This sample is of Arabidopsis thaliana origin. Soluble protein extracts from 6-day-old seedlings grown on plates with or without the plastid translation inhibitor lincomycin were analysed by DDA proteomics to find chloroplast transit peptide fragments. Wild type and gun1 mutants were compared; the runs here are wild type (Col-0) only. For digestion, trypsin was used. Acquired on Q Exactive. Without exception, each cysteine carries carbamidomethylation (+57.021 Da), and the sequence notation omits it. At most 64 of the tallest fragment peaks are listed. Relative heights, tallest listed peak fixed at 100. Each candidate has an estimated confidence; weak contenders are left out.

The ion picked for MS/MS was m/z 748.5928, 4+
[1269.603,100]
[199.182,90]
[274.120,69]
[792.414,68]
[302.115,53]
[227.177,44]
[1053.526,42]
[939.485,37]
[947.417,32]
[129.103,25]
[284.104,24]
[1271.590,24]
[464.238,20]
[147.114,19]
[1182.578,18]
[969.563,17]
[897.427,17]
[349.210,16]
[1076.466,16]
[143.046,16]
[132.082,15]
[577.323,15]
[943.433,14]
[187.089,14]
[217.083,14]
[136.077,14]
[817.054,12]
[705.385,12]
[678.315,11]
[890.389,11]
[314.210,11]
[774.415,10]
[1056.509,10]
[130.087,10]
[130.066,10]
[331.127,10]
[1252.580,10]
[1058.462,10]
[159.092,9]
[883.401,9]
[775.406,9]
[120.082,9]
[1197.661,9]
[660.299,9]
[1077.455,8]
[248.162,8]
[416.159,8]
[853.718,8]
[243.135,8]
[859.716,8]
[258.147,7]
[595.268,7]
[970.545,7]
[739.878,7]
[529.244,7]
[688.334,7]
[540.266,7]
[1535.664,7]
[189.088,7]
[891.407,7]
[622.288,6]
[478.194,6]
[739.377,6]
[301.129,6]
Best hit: DWLESQGHQYIVTDDKEGPDCELEK
Chance of being right: 0.90
Also possible: none
Mods: only the fixed ones
Matched intensity: 32%
Precursor neutral mass: 2990.342 Da
Fragment matches: 147.114 is y1 | 678.315 is y5 | 890.389 is y7 | 947.417 is y8 | 1076.466 is y9 | 660.299 is y11^2 | 1535.664 is y13 | 859.716 is y22^3 | 897.427 is y23^3 | 302.115 is b2 | 129.103 is y1-H2O | 130.087 is y1-NH3 | 258.147 is y2-H2O | 130.066 is y2-NH3^2 | 1058.462 is y9-H2O | 284.104 is b2-H2O | 274.120 is a2 | 314.210 is internal IVT | 136.077 is imm Y | 159.092 is imm W